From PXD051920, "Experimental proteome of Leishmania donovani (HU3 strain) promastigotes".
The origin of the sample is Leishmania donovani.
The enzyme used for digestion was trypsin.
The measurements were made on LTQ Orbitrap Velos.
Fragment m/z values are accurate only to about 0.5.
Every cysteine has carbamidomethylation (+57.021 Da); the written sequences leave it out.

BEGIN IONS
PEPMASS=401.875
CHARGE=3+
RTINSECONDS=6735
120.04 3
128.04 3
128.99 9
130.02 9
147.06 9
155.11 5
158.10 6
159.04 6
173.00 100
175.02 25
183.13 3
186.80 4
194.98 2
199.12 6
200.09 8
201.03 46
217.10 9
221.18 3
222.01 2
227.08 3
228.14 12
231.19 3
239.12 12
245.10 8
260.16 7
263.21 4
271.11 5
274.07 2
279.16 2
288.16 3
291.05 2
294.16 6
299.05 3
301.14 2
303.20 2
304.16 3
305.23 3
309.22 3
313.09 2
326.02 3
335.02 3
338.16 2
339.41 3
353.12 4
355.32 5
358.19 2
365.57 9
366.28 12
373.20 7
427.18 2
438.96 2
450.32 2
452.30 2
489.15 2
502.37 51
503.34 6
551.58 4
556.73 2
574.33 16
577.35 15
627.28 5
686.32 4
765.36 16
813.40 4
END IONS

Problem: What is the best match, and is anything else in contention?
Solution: TVTHGMWPFK - 98%

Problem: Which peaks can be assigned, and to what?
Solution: 173.00 [a2], 502.37 [y8²⁺], 201.03 [b2], 765.36 [y6], 577.35 [y4], 128.99 [y1-H2O], 147.06 [y1], 373.20 [y3-H2O], 159.04 [imm W], 294.16 [y2], 627.28 [b6], 813.40 [b7], 183.13 [b2-H2O], 120.04 [imm F]

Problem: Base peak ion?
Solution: Ion a2 is the peak at m/z 173.00: the first 2 residues (TV), charge 1+, minus CO.

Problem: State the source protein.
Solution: 60S ribosomal protein L7 family protein (CGC20_4660, A0A504XVT8), residues 226 to 235 (not unique: other genes encoding it, 4).

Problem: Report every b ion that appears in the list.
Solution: b2, b6 and b7.